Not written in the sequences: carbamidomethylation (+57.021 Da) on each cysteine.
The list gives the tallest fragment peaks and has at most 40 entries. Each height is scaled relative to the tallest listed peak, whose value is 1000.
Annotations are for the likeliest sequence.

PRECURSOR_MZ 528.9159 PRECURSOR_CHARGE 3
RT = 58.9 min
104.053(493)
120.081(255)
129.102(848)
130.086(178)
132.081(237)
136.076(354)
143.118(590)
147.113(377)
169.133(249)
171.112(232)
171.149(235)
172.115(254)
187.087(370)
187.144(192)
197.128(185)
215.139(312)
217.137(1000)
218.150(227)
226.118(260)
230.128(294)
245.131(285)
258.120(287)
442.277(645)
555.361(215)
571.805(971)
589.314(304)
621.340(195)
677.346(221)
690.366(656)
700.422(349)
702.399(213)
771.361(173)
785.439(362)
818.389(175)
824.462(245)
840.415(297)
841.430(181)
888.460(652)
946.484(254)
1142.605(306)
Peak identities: 147.11 -> y1 +K, 677.35 -> y6, 840.42 -> y7 +Y, 258.12 -> b2 +AW, 129.10 -> y1-H2O, 130.09 -> y1-NH3, 230.13 -> a2, 104.05 -> imm(M), 136.08 -> imm(Y)
Interpretation: AWIENMYDADKTK, probability 0.90
PTMs: none; Formula: C70H105N17O23S; Precursor mass error: -2.0 ppm; Explained intensity: 24%; Backbone bonds with an ion: 4 of 12; Residues whose order the peaks leave open: A1-W2, I3-M6, D8-T12
Likely also present: AVDAM[Oxidation]IPIGR [z=2] - 171.11 -> b2, 442.28 -> y4, 555.36 -> y5, 702.40 -> y6, 888.46 -> y8

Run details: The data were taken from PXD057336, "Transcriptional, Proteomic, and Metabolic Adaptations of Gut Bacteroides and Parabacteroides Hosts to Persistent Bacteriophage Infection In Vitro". The digest was prepared with trypsin. Precursors were fragmented using HCD; instrument: Orbitrap Exploris 480.